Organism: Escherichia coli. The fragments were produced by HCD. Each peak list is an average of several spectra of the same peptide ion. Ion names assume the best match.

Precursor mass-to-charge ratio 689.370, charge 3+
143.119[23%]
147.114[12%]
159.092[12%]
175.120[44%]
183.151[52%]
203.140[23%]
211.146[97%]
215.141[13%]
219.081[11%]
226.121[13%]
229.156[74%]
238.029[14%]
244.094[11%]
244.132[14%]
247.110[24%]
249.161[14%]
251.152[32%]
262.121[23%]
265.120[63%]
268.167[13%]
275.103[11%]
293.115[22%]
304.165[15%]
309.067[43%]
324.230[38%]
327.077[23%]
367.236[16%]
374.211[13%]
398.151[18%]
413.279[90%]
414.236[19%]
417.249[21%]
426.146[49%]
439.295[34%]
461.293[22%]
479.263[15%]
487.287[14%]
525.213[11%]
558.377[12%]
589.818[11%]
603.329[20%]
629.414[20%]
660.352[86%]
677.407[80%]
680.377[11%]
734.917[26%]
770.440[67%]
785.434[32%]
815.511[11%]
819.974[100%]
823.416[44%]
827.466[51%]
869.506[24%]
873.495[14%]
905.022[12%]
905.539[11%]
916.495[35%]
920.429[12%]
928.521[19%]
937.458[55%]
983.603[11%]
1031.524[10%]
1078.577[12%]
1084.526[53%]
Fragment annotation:
mz,ion
147.114,y1 +K
827.466,y8
414.236,y8++
928.521,y9 +T
229.156,y2-NH3
660.352,b13-NH3++
143.119,a2
Leading candidate: GLMPNPK(+43.99)VGTVTPNVAEAVK
Match confidence: 60%